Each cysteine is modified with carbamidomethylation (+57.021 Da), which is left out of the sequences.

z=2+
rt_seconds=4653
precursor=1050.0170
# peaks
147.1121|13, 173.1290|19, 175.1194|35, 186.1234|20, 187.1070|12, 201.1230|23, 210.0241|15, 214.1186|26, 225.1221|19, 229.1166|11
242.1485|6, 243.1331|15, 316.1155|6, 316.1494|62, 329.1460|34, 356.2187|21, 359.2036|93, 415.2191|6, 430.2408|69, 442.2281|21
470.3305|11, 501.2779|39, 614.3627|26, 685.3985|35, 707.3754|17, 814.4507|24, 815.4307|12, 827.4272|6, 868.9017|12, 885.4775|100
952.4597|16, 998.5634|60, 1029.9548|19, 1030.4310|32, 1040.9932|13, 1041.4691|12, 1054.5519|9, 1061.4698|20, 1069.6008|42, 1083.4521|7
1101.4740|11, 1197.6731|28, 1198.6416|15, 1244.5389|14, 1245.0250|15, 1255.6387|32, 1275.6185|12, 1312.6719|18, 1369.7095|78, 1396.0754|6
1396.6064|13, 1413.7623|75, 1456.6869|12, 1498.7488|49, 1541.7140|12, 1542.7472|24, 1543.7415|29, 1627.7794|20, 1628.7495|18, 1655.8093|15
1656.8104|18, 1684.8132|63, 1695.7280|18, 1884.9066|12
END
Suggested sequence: SLDVGEEGDQAIAEALAAPSR
Reliability: 0.99
Chemical formula: C87H143N25O35; Calculated mass: 2098.0178 Da; Error: +0.8 ppm; Share of listed intensity explained: 54%; Bond coverage: 15 of 20; Protein: Glutathione synthetase (GSS, P48637); Location: 340-360
Marked peaks: y1+ 175.1194, y3+ 359.2036, y4+ 430.2408, y5+ 501.2779, y6+ 614.3627, y7+ 685.3985, y9+ 885.4775, y10+ 998.5634, y11+ 1069.6008, y14+ 1369.7095, y15+ 1498.7488, y16+ 1627.7794, y17+ 1684.8132, b2+ 201.1230, b3+ 316.1494, b4+ 415.2191, b10+ 1030.4310, b11+ 1101.4740, b11-H2O+ 1083.4521, a2+ 173.1290, internal LD 229.1166, internal GEE 316.1155

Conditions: The biological material was derived from Homo sapiens. The sample: material: lung tissue; clinical group: lung adenocarcinoma tumor; method: nanoLC-MS/MS, Q Exactive Plus, data-dependent, label-free. Frag. method: HCD.